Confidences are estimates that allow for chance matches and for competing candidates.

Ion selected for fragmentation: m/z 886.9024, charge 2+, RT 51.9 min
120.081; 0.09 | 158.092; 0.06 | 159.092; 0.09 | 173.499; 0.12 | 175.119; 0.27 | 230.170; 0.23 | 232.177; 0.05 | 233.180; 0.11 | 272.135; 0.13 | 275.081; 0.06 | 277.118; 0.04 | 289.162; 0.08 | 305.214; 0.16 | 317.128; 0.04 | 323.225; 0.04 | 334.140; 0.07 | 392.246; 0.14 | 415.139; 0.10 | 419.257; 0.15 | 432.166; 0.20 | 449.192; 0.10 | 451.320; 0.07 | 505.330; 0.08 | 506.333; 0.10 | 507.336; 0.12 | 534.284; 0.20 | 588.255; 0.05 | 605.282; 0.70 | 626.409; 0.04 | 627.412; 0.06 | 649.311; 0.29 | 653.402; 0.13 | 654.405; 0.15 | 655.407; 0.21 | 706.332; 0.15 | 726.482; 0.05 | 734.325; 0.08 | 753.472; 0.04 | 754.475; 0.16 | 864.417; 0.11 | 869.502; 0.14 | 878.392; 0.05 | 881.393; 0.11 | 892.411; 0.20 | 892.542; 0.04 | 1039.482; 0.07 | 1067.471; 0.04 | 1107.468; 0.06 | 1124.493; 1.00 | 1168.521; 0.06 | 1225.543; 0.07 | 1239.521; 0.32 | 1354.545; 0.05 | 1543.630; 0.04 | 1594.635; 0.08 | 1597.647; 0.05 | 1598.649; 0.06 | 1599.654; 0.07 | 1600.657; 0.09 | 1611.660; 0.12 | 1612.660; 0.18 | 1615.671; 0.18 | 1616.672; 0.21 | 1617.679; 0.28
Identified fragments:
m/z 120.081: imm. F
m/z 158.092: y1-NH3
m/z 159.092: imm. W
m/z 175.119: y1
m/z 272.135: y2-NH3
m/z 275.081: int(C(cam)N)
m/z 277.118: int(FE)
m/z 289.162: y2
m/z 305.214: tag ion
m/z 317.128: int(GVC(cam))
m/z 334.140: int(FEG)
m/z 419.257: b1
m/z 432.166: y3-NH3
m/z 449.192: y3
m/z 534.284: b2
m/z 588.255: y5-NH3
m/z 605.282: y5
m/z 649.311: b3
m/z 706.332: b4
m/z 734.325: y6
m/z 864.417: a5
m/z 878.392: precursor-NH3²⁺
m/z 881.393: y7
m/z 892.411: b5
m/z 1039.482: b6
m/z 1067.471: y8
m/z 1107.468: y9-NH3
m/z 1124.493: y9
m/z 1168.521: b7
m/z 1225.543: b8
m/z 1239.521: y10
m/z 1354.545: y11
Ranking:
1. (tmtpro)-NDDGWFEGVC(cam)NR - 0.99
Modified residues: a TMTpro tag on the N-terminus and carbamidomethylation on C10
Precursor error: -0.4 ppm
Backbone bonds with an ion: 11 of 11

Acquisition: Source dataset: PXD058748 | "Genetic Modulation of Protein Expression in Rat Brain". Taxon: Rattus norvegicus. Sample details: material: whole brain. The digesting enzyme was trypsin. Instrument: Orbitrap Fusion; fragmentation: HCD.